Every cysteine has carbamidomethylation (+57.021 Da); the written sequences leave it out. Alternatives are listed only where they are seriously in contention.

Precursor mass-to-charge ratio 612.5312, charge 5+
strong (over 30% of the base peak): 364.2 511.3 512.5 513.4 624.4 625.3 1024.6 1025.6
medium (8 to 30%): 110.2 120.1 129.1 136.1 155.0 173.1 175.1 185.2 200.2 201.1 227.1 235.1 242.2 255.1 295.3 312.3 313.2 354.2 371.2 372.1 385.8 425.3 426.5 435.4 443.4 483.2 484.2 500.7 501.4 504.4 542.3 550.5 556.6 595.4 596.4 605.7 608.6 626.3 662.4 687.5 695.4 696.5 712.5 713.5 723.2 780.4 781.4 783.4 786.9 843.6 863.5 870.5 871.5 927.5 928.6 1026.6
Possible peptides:
  [+26.0157]-HAEFLAQDDGVIHLLHVLPGSASLSLHR (85%)
Monoisotopic mass: 3057.6148 Da
Cleavages seen: 16 of 27
Source protein: Universal stress protein G (uspG, Q8XBT3)
Position in protein: 23-50
Observed mass: 3057.620 Da
Residues the ladder does not order: H1-A2, Q7-L14, H16-L18, S23-L24
Identified fragments: y1 (175.1), y2 (312.3), y3 (425.3), y4 (512.5), y6 (712.5), y7 (783.4), y8 (870.5), y9 (927.5), y10 (1024.6), y13^2 (687.5), b2 (235.1), b3 (364.2), b4 (511.3), b5 (624.4), b6 (695.4), b14^2 (786.9), b15^2 (843.6), a1 (136.1), a4 (483.2), imm H (110.2), imm F (120.1), y4 isotope (513.4), b6 isotope (696.5), y8 isotope (871.5), y9 isotope (928.6), y10 isotope (1025.6)

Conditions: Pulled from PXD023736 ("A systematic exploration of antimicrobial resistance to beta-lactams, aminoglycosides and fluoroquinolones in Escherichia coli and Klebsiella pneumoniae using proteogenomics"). The biological source of the sample is Escherichia coli. Clinical Escherichia coli and Klebsiella pneumoniae isolates were profiled by whole genome sequencing, broth microdilution susceptibility testing and shotgun proteomics to see which antimicrobial resistance proteins can be detected by LC-MS/MS and explain resistance to beta-lactams, aminoglycosides and fluoroquinolones. Protein abundances, including porins, were compared between resistant and susceptible isolates. Sample conditions: material: cell pellet; medium: Mueller-Hinton II broth; time: overnight culture. Digest: trypsin. Fragmentation: HCD; instrument: Orbitrap Fusion Lumos. MS2 resolution: low (0.5 m/z tolerance).